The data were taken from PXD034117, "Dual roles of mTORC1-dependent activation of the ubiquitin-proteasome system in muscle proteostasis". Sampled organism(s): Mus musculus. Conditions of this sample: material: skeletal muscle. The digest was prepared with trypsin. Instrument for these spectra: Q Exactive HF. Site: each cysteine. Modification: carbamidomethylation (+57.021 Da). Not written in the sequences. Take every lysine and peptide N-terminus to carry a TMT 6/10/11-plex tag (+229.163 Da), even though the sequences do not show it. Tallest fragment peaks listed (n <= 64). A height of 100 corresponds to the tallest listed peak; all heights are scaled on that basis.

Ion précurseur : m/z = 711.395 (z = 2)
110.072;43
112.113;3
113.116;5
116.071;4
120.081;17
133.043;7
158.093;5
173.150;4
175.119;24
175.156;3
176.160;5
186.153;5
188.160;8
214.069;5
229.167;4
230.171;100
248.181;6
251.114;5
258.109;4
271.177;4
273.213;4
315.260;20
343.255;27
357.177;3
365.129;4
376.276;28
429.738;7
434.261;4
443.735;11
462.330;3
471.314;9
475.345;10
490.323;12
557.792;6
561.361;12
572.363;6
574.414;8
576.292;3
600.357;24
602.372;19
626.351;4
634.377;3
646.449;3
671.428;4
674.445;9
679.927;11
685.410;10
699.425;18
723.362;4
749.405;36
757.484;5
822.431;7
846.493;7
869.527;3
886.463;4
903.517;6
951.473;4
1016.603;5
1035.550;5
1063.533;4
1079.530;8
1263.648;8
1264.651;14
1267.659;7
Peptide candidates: {"LQEVFGCAIR": "99%"}
Elemental formula: C60[13C]4H105N16[15N]O17S | Cleavages seen: 7 of 9 | Source protein: Arginine--tRNA ligase, cytoplasmic (Rars1, Q9D0I9) | Location: 80-89 | Neutral mass: 1420.775 Da | Stretches of unproven order: C7-I9
Peak identities: {"y1": 175.119, "y5": 576.292, "y6": 723.362, "y7": 822.431, "y8": 951.473, "y9": 1079.530, "b1": 343.255, "b2": 471.314, "b3": 600.357, "b4": 699.425, "b5": 846.493, "b6": 903.517, "y1-NH3": 158.093, "y2-NH3": 271.177, "a1": 315.260, "a3": 572.363, "a4": 671.428, "internal QEV": 357.177, "internal FGC": 365.129, "imm F": 120.081, "imm C(cam)": 133.043, "tag ion": 230.171}